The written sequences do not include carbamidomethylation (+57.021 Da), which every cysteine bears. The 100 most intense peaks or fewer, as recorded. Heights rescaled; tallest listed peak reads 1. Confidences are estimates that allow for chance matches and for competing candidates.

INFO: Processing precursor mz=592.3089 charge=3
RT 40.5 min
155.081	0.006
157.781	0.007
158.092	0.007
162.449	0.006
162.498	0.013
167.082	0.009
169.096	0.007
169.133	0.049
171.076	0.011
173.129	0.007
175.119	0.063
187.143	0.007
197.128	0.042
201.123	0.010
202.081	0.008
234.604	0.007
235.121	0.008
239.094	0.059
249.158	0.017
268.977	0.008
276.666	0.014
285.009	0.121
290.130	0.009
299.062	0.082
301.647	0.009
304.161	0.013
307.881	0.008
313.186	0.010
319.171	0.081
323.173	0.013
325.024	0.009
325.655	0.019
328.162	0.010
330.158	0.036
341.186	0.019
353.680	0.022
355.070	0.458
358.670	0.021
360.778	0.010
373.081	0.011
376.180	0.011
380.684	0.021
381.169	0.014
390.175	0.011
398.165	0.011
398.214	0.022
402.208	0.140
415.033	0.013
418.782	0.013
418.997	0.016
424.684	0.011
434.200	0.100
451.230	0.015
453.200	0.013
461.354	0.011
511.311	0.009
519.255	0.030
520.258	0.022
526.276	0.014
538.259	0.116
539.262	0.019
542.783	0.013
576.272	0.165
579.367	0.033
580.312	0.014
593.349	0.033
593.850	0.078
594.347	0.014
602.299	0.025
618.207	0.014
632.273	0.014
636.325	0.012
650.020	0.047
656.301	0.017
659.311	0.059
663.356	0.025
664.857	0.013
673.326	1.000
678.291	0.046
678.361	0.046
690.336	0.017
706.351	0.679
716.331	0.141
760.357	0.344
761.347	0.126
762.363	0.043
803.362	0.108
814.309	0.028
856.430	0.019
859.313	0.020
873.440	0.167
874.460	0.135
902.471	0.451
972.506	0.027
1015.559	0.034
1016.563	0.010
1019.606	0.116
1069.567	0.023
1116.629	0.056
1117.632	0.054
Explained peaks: 175.119: y(1), 304.161: y(2), 519.255: y(4), 576.272: y(5), 673.326: y(6), 760.357: y(7), 380.684: y(7)^2, 873.440: y(8), 972.506: y(9), 1069.567: y(10), 323.173: b(3), 451.230: b(4), 538.259: b(5), 706.351: b(7), 902.471: b(9), 1015.559: b(10), 158.092: y(1)-NH3, 656.301: y(6)-NH3, 328.162: y(6)-H2O^2, 856.430: y(8)-NH3, 526.276: y(10)-H2O^2, 434.200: b(4)-NH3, 678.361: a(7), 155.081: int(PG), 169.096: int(PA), 169.133: int(PV-CO), 173.129: int(LS-CO), 197.128: int(PV), 201.123: int(LS), 539.262: b(5) iso1, 1016.563: b(10) iso1
Putative peptide: PPQQSPAPVLSPGSQER
Conf.: confident
Modified residues: none
Chemical formula: C76H123N23O26
Cleavages seen: 12 of 16
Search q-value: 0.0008
Measured neutral mass: 1773.905 Da
Specificity: one end was not made by the enzyme

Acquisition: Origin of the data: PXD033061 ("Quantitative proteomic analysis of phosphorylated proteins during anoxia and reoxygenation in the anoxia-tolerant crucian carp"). Taxonomy: Carassius carassius. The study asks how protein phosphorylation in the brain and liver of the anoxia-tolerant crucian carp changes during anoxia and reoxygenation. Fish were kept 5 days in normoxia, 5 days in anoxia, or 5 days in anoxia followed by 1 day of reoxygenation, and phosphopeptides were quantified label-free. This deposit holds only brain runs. Sample conditions: material: brain; extract: phosphopeptides (TiO2 enrichment). Cleaved with trypsin. These spectra were measured on Q Exactive.